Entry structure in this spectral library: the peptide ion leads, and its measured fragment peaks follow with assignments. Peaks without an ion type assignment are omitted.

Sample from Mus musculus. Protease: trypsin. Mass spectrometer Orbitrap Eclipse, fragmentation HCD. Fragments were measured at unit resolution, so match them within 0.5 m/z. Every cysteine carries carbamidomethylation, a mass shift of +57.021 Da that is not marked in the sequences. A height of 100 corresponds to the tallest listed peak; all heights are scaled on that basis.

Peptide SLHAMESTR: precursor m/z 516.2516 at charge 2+
175.30 4 y1
201.11 3 b2
258.20 3 y2-H2O
276.19 2 y2
320.18 11 b3-H2O
338.25 19 b3
363.22 7 y3
409.22 5 b4
416.21 100 y7^2
492.25 8 y4
623.35 30 y5
694.38 66 y6
814.48 5 y7-NH3
831.45 21 y7
Match probability: 0.99